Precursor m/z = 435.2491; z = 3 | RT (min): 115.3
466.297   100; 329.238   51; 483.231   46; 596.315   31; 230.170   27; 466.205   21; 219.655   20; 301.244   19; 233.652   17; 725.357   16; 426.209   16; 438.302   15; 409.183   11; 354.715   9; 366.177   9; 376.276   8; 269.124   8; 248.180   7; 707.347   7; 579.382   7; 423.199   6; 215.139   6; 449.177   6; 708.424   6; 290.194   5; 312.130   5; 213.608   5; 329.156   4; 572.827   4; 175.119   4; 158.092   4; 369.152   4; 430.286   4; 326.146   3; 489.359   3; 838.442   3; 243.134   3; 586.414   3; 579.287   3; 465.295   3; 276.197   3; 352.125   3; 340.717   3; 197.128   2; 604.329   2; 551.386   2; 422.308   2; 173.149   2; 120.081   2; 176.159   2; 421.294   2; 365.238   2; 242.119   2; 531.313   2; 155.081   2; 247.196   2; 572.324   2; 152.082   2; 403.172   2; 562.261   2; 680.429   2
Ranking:
* [TMT6plex]-VHIEIGPD[Dehydrated]GR | 0.85
* none of these | 0.15
Theoretical neutral mass: 1302.7247 Da | Matched intensity: 79% | Backbone bonds with an ion: 8 of 9 | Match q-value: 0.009 | Neutral mass: 1302.725 Da
Labelled peaks:
y1: 175.119
y3: 329.156
y4: 426.209
y4^2+: 213.608
y5: 483.231
y5^2+: 242.119
y6: 596.315
y7: 725.357
y8: 838.442
b1: 329.238
b2: 466.297
b2^2+: 233.652
b3: 579.382
b3^2+: 290.194
b4: 708.424
b4^2+: 354.715
y1-17: 158.092
y3-17: 312.130
y4-17: 409.183
y5-17: 466.205
y6-17: 579.287
y7-18: 707.347
a1: 301.244
a2: 438.302
a3: 551.386
a4: 680.429
int(GP): 155.081
int(IE-28): 215.139
int(IE): 243.134
intact tag: 230.170

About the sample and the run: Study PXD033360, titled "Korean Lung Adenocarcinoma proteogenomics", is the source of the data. The sample analysed here came from Homo sapiens. Recorded for this sample: material: lung tissue; clinical group: never-smoker lung adenocarcinoma without EGFR or ALK alteration; extract: tryptic peptides, high-pH reversed-phase fraction, global proteome; fraction: 12. Enzyme used for proteolysis: trypsin. Spectra from Q Exactive, fragmentation method HCD.